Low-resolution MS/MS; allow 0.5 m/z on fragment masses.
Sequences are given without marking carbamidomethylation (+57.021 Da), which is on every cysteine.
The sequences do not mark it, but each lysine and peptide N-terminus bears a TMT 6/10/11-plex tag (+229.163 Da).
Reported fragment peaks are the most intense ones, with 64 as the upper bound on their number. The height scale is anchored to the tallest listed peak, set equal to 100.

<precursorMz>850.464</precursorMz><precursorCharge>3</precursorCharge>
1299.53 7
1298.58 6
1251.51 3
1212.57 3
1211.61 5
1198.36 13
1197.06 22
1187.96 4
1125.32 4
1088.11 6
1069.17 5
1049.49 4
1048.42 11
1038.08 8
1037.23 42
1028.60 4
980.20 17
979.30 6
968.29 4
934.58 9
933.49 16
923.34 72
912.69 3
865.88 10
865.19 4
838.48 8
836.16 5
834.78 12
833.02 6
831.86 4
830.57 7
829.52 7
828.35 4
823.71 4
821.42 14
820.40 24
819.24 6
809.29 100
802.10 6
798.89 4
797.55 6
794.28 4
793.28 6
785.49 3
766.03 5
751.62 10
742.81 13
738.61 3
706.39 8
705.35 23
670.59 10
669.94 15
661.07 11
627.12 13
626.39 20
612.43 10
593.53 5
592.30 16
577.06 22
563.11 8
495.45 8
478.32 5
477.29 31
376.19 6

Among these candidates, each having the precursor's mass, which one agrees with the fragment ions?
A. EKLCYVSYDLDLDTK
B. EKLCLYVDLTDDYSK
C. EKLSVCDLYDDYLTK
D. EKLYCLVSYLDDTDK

Candidate A.

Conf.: 0.99
Ion assignments:
| m/z | ion |
|---|---|
| 376.19 | y1 |
| 477.29 | y2 |
| 592.30 | y3 |
| 705.35 | y4 |
| 820.40 | y5 |
| 933.49 | y6 |
| 1048.42 | y7 |
| 1211.61 | y8 |
| 1298.58 | y9 |
| 829.52 | b3 |
| 577.06 | b5(2+) |
| 626.39 | b6(2+) |
| 669.94 | b7(2+) |
| 751.62 | b8(2+) |
| 809.29 | b9(2+) |
| 865.88 | b10(2+) |
| 923.34 | b11(2+) |
| 1037.23 | b13(2+) |
| 661.07 | b7-18(2+) |
| 742.81 | b8-17(2+) or b8-18(2+) |
| 478.32 | y2 isotope |
| 706.39 | y4 isotope |
| 821.42 | y5 isotope |
| 934.58 | y6 isotope |
| 1049.49 | y7 isotope |
| 1212.57 | y8 isotope |